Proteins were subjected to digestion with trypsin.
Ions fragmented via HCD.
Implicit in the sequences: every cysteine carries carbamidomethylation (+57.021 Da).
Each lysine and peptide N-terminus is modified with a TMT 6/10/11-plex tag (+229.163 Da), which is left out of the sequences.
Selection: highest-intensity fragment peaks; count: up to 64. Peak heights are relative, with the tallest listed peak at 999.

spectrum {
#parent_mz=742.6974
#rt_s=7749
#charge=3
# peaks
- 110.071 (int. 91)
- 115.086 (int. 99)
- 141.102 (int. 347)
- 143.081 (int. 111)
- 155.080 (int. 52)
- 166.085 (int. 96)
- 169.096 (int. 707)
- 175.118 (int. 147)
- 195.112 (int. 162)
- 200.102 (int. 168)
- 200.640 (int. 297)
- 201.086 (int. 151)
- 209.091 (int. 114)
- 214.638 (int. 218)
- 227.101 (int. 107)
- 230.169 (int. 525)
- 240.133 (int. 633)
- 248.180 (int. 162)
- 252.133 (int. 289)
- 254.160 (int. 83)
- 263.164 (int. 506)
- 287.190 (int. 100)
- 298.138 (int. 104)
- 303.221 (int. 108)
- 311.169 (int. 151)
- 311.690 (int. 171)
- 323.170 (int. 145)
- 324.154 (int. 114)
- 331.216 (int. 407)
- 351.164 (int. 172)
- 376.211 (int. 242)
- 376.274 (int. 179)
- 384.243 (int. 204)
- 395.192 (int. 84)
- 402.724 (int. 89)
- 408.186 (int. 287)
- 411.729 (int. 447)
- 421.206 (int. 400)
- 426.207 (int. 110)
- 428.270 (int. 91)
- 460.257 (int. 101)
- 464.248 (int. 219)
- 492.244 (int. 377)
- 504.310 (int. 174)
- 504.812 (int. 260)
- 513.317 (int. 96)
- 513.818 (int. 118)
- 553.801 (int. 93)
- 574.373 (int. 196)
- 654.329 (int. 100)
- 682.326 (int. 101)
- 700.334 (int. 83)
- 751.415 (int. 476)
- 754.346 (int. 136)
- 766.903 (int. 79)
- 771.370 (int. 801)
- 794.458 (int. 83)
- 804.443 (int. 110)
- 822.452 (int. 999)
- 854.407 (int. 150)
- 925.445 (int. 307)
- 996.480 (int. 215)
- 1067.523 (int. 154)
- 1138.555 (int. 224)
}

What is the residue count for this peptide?
The peptide has 21 residues.

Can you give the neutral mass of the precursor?
It comes to 2225.070 Da, via (m/z − 1.00728) × 3.

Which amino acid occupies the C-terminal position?
A = alanine.

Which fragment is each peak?
771.370 y8; 331.216 b1 +T; 428.270 b2 +P; 751.415 b5 +PPE; 822.452 b6 +A; 200.102 y2-H2O; 201.086 y2-NH3; 754.346 y8-NH3; 854.407 y9-H3PO4; 925.445 y10-H3PO4; 996.480 y11-H3PO4; 1067.523 y12-H3PO4; 1138.555 y13-H3PO4; 804.443 b6-H2O; 303.221 a1; 794.458 a6; 240.133 int. APA; 298.138 int. PEA; 311.169 int. APAA; 324.154 int. PPE; 395.192 int. PPEA; 421.206 int. PPPE; 426.207 int. PRGD; 492.244 int. PPPEA; 230.169 intact tag

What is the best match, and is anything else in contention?
TPPPEAPAAAAAT(ph)PRGDAGQA [confident]

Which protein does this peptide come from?
Methyltransferase type 11 domain-containing protein (CHLRE_08g362700v5, A0A2K3DGL3), residues 300 to 320.